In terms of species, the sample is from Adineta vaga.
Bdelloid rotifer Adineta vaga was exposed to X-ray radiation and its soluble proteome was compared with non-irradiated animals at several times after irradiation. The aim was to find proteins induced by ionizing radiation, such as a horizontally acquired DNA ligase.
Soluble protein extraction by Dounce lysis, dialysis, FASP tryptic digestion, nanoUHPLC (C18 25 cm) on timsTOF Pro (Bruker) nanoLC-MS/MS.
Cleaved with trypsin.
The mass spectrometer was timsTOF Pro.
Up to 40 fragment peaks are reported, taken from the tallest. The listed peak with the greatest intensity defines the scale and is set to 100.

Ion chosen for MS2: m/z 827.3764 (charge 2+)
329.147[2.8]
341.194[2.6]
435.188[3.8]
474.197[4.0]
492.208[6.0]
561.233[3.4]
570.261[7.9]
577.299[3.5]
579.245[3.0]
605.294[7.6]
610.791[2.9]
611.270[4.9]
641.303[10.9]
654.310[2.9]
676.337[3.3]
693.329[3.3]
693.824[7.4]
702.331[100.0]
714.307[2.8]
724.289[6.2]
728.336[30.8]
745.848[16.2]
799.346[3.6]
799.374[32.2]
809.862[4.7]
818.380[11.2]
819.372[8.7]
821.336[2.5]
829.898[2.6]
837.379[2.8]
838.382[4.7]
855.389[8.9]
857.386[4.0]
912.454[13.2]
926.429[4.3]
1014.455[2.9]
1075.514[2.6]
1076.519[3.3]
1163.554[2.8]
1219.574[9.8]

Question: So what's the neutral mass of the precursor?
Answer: The calculation (m/z − 1.00728) × 2 returns 1652.738 Da.

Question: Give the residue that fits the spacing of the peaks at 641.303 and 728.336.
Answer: It works out to 87.033, which fits serine (S) (residue mass 87.032).

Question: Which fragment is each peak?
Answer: 341.19 [y3], 570.26 [y5], 641.30 [y6], 728.34 [y7], 799.37 [y8], 912.45 [y9], 1075.51 [y10], 1219.57 [y12], 702.33 [y14++], 745.85 [y15++], 435.19 [b4], 492.21 [b5], 579.25 [b6], 855.39 [b8], 926.43 [b9], 693.33 [y14-H2O++], 693.82 [y14-NH3++], 474.20 [b5-H2O], 561.23 [b6-H2O], 724.29 [b7-H2O], 837.38 [b8-H2O], 818.38 [precursor-H2O++], 329.15 [int. SPSG], 605.29 [int. PSGSYI], 1076.52 [y10 13C]

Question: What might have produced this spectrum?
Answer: YSPSGSYIASADNHGK (confident, 99%)

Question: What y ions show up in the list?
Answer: y3, y5, y6, y7, y8, y9, y10, y12, y14 and y15.

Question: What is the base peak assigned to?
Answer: The signal at m/z 702.331 is annotated y14++: the last 14 residues (PSGSYIASADNHGK), charge 2+.

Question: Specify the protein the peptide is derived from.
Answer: Actin-interacting protein 1 (EDS130_LOCUS4884, A0A813SSJ4, Adineta ricciae), residues 66 to 81; number of other genes with the same peptide: 7.

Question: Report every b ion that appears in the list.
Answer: b4, b5, b6, b8 and b9.